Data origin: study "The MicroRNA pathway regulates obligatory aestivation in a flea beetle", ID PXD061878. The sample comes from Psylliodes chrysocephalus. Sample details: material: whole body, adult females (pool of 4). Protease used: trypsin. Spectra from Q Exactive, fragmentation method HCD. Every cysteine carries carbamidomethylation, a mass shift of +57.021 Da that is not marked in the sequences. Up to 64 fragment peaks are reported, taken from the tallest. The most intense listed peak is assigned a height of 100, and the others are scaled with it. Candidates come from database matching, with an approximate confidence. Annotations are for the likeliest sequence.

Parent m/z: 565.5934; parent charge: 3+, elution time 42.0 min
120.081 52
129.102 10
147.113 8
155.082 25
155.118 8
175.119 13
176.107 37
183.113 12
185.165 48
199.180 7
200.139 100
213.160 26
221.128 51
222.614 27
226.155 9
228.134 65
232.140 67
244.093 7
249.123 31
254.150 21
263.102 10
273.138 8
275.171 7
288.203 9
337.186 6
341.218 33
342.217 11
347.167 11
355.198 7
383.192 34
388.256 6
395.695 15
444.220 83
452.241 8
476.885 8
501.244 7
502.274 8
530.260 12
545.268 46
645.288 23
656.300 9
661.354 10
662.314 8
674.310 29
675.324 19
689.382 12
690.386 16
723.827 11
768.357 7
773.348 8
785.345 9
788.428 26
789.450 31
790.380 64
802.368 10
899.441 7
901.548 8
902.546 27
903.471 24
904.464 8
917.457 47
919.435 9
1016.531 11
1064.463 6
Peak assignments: {"y1": 175.119, "y2": 232.140, "y3": 347.167, "y4": 444.220, "y4^2": 222.614, "y5": 545.268, "y5^2": 273.138, "y6": 674.310, "y7": 802.368, "y9": 1064.463, "y13^2": 723.827, "b2": 249.123, "y6-H2O": 656.300, "y7-NH3": 785.345, "a2": 221.128, "internal PGV": 254.150, "internal TPGV": 355.198, "internal PGVE": 383.192, "internal PGVEF": 530.260, "internal PGVEFD": 645.288, "F immonium": 120.081}
Candidates, best first:
1. FTPGVEFDQETPDGR | near certain
PTMs: none | Formula: C74H107N19O27 | Error: -0.0 ppm | Intensity explained: 40% | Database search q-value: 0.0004 | Precursor neutral mass: 1693.758 Da | Residues whose order the peaks leave open: F1-T2, P3-E6, F7-D8